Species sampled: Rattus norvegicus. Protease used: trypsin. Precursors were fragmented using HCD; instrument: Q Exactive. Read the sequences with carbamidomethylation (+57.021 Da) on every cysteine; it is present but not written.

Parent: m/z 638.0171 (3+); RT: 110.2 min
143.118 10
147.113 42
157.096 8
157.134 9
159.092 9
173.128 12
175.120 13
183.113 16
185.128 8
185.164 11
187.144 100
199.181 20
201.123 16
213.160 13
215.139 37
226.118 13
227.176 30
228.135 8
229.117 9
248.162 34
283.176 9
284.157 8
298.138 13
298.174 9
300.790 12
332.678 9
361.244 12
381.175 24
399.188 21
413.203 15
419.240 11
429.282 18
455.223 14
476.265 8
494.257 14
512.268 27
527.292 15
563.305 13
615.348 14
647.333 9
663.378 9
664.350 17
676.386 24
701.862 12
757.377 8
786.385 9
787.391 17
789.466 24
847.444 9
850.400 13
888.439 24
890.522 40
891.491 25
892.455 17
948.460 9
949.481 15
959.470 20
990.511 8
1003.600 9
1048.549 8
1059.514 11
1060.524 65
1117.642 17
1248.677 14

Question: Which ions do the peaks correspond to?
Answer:
ion	m/z
y1+	147.11
y2+	248.16
y3+	361.24
y4+	476.27
y5+	563.31
y6+	676.39
y7+	789.47
y8+	890.52
y9+	1003.60
y10+	1117.64
y11+	1248.68
y17++	892.46
b6+	527.29
b7+	664.35
b7++	332.68
b9++	455.22
b2-NH3+	226.12
b7-NH3+	647.33
internal GGL	228.14

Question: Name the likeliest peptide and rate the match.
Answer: KNGGLGHMNITLLSDLTK - almost certain